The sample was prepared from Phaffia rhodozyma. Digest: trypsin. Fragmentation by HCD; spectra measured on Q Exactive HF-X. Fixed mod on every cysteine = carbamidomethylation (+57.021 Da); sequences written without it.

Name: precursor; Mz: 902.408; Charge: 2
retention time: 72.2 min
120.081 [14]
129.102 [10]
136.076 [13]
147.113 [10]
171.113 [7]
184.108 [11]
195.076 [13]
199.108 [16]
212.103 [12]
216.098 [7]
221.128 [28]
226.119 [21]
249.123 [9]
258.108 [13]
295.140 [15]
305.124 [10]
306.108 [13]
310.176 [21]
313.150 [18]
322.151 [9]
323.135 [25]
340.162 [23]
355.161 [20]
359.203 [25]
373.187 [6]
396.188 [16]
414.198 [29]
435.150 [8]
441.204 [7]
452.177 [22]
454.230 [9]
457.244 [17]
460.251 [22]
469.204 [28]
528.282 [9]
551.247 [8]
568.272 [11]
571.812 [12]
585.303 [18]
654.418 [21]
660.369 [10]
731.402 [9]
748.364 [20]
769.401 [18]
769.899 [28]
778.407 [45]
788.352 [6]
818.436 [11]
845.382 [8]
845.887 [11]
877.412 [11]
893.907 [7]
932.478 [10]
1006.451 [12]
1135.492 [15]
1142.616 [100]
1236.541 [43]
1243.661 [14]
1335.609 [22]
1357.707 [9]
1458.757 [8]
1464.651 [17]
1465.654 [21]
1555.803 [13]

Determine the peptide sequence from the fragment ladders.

With m/z 902.408 and charge 2+, the precursor has a neutral mass of 1802.801 Da.

With water plus a proton (19.018) as the starting point, the y ladder from the C-terminus reads:
y1 147.113: +128.095 = K
y2 310.176: +163.063 = Y
y3 457.244: +147.068 = F
y4 528.282: +71.038 = A
y5 585.303: +57.021 = G
y6 748.364: +163.061 = Y
y7 877.412: +129.048 = E
y8 1006.451: +129.039 = E
y9 1135.492: +129.041 = E
y10 1236.541: +101.049 = T
y11 1335.609: +99.068 = V
y12 1464.651: +129.042 = E
From: last y ion; to: whole peptide (MH+); difference: 339.16 = a gap (residues unknown)

In the b series, reading runs from the N-terminus and begins at a proton (1.007):
b2 212.103: +211.096 = a gap consistent with N + P
b3 340.162: +128.059 = Q
b4 469.204: +129.042 = E
b5 568.272: +99.068 = V

Result: [gap 211.096]QEVTEEEYGAFYK, incomplete where a mass is shown.

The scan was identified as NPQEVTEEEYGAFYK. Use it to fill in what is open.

NP weighs 211.096, for the gap of 211.096.
The peptide's calculated mass is 1802.800 Da.

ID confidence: very high, 99%
What each peak is: 1236.54 -> y10, 469.20 -> b4, 323.14 -> b3-NH3, 340.16 -> b3, 452.18 -> b4-NH3, 1335.61 -> y11, 310.18 -> y2, 1465.65 -> y12 13C, 355.16 -> internal PQE, 748.36 -> y6, 585.30 -> y5, 457.24 -> y3, 1464.65 -> y12, 1135.49 -> y9, 120.08 -> F immonium, 136.08 -> Y immonium, 195.08 -> b2-NH3, 1006.45 -> y8, 212.10 -> b2, 568.27 -> b5, 845.89 -> y14++ 13C, 877.41 -> y7, 184.11 -> a2, 147.11 -> y1, 129.10 -> y1-H2O, 454.23 -> internal PQEV, 322.15 -> b3-H2O, 528.28 -> y4, 845.38 -> y14++, 551.25 -> b5-NH3, 788.35 -> y13-NH3++